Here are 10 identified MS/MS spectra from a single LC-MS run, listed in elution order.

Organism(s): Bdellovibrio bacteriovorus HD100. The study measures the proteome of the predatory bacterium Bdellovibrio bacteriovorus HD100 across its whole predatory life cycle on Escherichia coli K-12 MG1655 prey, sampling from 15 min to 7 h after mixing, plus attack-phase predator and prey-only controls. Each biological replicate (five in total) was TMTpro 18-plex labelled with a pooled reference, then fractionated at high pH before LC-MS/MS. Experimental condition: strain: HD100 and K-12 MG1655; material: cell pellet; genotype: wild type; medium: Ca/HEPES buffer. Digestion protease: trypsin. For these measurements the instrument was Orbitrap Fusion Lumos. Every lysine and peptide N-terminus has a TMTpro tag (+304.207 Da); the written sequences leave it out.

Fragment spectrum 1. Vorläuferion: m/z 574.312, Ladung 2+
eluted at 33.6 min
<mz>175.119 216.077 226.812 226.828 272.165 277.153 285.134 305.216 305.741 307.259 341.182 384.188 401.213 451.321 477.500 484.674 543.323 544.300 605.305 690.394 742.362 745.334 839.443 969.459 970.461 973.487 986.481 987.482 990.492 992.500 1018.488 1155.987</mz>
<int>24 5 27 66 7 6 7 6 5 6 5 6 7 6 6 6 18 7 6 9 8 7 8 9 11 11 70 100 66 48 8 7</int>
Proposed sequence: THFGPER (prob. 0.90)
Explained peaks:
- y_1+, 175.119
- y_3+, 401.213
- y_5+, 605.305
- y_6+, 742.362
- b_2+, 543.323
- b_3+, 690.394
- y_3-NH3+, 384.188
- whole tag, 305.216

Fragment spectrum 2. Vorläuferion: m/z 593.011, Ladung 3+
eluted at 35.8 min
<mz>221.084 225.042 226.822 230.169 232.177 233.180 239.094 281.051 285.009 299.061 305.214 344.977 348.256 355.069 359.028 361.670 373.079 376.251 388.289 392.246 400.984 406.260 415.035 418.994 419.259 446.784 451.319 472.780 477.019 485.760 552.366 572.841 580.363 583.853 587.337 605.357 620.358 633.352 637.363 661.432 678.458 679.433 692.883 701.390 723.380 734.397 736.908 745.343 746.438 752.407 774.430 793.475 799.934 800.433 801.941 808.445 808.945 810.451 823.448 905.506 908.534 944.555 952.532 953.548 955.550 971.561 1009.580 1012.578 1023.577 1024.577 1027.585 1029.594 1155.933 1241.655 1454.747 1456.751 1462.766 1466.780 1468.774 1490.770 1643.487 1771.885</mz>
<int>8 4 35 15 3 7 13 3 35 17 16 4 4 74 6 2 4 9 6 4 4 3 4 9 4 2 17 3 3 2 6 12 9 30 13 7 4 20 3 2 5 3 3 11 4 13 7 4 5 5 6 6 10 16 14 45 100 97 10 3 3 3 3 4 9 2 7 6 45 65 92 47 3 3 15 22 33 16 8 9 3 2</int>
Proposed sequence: AQELSHEAKR (prob. 0.90)
Explained peaks:
- y_3+, 678.458
- y_5+, 944.555
- y_5++, 472.780
- y_7++, 572.841
- y_8++, 637.363
- y_9++, 701.390
- b_1+, 376.251
- b_3+, 633.352
- b_4+, 746.438
- y_3-NH3+, 661.432
- y_9-NH3++, 692.883
- a_1+, 348.256
- a_3+, 605.357
- precursor-NH3+++, 587.337
- whole tag, 305.214

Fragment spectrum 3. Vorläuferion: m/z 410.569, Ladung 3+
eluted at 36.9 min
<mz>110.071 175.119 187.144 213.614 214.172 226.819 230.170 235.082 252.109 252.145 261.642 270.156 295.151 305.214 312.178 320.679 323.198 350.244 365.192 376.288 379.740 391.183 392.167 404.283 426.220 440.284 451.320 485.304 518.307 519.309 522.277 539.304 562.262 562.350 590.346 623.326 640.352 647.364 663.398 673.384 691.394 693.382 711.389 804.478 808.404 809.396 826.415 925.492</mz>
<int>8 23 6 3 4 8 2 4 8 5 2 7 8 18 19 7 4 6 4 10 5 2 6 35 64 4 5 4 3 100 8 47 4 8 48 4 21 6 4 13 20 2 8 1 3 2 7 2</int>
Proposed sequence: VDATLNHR (prob. 0.99)
Explained peaks:
- y_1+, 175.119
- y_2+, 312.178
- y_3+, 426.220
- y_3++, 213.614
- y_4+, 539.304
- y_4++, 270.156
- y_5+, 640.352
- y_5++, 320.679
- y_6+, 711.389
- y_7+, 826.415
- b_1+, 404.283
- b_2+, 519.309
- b_3+, 590.346
- b_4+, 691.394
- b_5+, 804.478
- y_2-NH3+, 295.151
- y_4-NH3+, 522.277
- y_4-NH3++, 261.642
- y_5-NH3+, 623.326
- y_6-H2O+, 693.382
- y_7-H2O+, 808.404
- y_7-NH3+, 809.396
- b_4-H2O+, 673.384
- a_1+, 376.288
- a_3+, 562.350
- a_4+, 663.398
- int. NH, 252.109
- int. LNH, 365.192
- Imm-H, 110.071
- whole tag, 305.214

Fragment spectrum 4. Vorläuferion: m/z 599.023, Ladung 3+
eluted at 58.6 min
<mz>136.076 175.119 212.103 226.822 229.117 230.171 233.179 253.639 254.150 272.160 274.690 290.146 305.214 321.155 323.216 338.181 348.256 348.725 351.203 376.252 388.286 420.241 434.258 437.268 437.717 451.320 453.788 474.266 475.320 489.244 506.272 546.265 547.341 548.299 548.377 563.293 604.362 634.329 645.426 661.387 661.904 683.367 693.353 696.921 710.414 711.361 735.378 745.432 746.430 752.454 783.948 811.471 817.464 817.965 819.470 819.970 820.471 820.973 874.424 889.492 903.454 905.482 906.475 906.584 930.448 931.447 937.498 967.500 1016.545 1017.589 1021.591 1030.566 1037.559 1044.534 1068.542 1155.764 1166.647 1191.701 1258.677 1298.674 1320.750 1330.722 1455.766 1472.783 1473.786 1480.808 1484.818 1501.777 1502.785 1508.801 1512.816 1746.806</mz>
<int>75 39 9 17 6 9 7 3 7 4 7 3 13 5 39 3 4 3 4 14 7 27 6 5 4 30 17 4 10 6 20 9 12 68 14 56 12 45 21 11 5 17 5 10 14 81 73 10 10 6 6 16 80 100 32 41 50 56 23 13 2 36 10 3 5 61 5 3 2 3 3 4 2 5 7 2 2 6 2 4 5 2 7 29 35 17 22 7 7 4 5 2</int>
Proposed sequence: AVEGLDKAIDR (prob. 0.90)
Explained peaks:
- y_1+, 175.119
- y_2+, 290.146
- y_4+, 474.266
- y_5++, 453.788
- y_6+, 1021.591
- y_8+, 1191.701
- y_9+, 1320.750
- y_10++, 710.414
- b_1+, 376.252
- b_2+, 475.320
- b_3+, 604.362
- b_4+, 661.387
- b_6+, 889.492
- b_8++, 696.921
- a_1+, 348.256
- whole tag, 305.214

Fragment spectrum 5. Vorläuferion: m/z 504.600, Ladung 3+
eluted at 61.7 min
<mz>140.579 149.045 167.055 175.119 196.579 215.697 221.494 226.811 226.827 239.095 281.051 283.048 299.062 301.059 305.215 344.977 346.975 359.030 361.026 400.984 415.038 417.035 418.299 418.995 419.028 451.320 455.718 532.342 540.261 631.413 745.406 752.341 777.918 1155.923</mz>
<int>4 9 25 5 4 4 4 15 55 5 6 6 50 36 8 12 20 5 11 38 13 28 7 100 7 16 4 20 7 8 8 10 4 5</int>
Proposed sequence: INVEPDYMAR (prob. 0.90)
Explained peaks:
- y_1+, 175.119
- y_4+, 540.261
- y_6+, 752.341
- b_1+, 418.299
- b_2+, 532.342
- b_3+, 631.413
- whole tag, 305.215

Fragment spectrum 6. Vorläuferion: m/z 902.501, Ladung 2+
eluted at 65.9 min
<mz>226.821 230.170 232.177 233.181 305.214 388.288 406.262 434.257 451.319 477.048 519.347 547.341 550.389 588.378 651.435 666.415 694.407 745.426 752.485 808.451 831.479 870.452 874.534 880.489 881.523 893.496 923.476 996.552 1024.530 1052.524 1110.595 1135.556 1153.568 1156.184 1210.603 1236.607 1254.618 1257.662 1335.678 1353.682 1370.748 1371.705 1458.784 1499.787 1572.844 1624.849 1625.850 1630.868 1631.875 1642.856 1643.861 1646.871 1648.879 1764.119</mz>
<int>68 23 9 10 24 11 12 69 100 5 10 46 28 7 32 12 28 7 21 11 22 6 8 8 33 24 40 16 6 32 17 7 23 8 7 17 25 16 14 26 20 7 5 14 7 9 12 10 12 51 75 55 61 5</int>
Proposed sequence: ELFNDETTVK (prob. 0.99)
Explained peaks:
- y_1+, 451.319
- y_2+, 550.389
- y_3+, 651.435
- y_4+, 752.485
- y_5+, 881.523
- y_6+, 996.552
- y_7+, 1110.595
- y_8+, 1257.662
- y_9+, 1370.748
- b_1+, 434.257
- b_2+, 547.341
- b_3+, 694.407
- b_4+, 808.451
- b_5+, 923.476
- b_6+, 1052.524
- b_7+, 1153.568
- b_8+, 1254.618
- b_9+, 1353.682
- b_7-H2O+, 1135.556
- b_8-H2O+, 1236.607
- b_9-H2O+, 1335.678
- a_1+, 406.262
- a_2+, 519.347
- a_3+, 666.415
- a_6+, 1024.530
- precursor-H2O++, 893.496
- whole tag, 305.214

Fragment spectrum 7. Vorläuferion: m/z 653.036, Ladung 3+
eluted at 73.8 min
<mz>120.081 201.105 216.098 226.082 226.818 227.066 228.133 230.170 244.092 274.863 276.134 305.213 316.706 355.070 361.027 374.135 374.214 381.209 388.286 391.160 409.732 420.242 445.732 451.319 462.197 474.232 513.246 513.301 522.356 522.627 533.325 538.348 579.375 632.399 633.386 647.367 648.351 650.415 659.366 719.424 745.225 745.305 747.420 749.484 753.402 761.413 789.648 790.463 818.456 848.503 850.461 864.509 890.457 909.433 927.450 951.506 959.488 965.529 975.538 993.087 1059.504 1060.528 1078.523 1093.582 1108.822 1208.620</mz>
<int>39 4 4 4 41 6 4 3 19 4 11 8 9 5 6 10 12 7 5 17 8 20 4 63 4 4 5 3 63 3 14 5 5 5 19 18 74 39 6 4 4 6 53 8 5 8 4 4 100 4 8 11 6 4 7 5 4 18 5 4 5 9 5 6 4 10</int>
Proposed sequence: DIDVAFQDVQAK (prob. 0.99)
Explained peaks:
- y_1+, 451.319
- y_2+, 522.356
- y_3+, 650.415
- y_4+, 749.484
- y_5+, 864.509
- b_1+, 420.242
- b_2+, 533.325
- b_3+, 648.351
- b_4+, 747.420
- b_5+, 818.456
- b_6+, 965.529
- b_7+, 1093.582
- b_8+, 1208.620
- y_3-NH3+, 633.386
- y_6-NH3+, 975.538
- a_4+, 719.424
- a_5+, 790.463
- int. QD-CO, 216.098
- int. VQ, 228.133
- int. QD, 244.092
- int. FQ, 276.134
- int. FQD, 391.160
- int. AFQD, 462.197
- Imm-F, 120.081
- whole tag, 305.213

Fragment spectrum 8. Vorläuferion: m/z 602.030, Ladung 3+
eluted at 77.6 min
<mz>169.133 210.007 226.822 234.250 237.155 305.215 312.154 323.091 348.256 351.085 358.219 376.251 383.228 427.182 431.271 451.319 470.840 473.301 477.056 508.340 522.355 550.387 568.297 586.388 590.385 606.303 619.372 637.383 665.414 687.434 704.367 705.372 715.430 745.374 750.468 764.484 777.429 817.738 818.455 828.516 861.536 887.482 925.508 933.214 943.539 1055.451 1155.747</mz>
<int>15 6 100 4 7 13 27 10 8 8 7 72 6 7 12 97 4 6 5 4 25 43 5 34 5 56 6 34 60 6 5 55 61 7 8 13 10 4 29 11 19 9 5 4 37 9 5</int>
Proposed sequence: APLEIDPVDVK (prob. 0.99)
Explained peaks:
- y_1+, 451.319
- y_2+, 550.387
- y_3+, 665.414
- y_4+, 764.484
- y_5+, 861.536
- y_5++, 431.271
- b_1+, 376.251
- b_2+, 473.301
- b_3+, 586.388
- b_4+, 715.430
- b_5+, 828.516
- b_6+, 943.539
- a_1+, 348.256
- a_4+, 687.434
- int. DPV, 312.154
- int. DPVD, 427.182
- int. PLEID, 568.297
- whole tag, 305.215

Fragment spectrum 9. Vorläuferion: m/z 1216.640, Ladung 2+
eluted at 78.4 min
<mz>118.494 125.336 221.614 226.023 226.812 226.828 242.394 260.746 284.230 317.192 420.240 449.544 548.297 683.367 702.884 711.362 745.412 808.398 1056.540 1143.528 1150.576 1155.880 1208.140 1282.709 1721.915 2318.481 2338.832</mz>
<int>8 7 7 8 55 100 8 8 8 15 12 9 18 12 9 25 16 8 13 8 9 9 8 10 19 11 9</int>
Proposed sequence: DQYPQVDLIAGNLATPDAAR (prob. 0.90)
Explained peaks:
- y_3+, 317.192
- y_11+, 1056.540
- y_13+, 1282.709
- y_17+, 1721.915
- b_1+, 420.240
- b_2+, 548.297
- b_3+, 711.362
- b_7+, 1150.576
- a_3+, 683.367

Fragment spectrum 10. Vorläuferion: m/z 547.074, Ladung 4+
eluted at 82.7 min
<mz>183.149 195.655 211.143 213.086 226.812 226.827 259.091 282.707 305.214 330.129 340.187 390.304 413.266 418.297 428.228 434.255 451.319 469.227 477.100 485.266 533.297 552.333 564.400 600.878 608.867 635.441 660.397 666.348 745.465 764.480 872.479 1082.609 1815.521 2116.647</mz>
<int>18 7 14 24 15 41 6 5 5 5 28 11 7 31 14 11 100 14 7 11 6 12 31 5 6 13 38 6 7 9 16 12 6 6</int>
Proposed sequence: IQNPDPLPLEEAIK (prob. 0.99)
Explained peaks:
- y_1+, 451.319
- y_2+, 564.400
- y_2++, 282.707
- y_3+, 635.441
- y_4+, 764.480
- y_7++, 552.333
- y_8++, 608.867
- b_1+, 418.297
- b_3+, 660.397
- b_5+, 872.479
- b_7+, 1082.609
- a_1+, 390.304
- int. PL-CO, 183.149
- int. PL, 211.143
- int. PD, 213.086
- int. EE, 259.091
- int. EEA, 330.129
- int. PLE, 340.187
- int. PLEE, 469.227
- whole tag, 305.214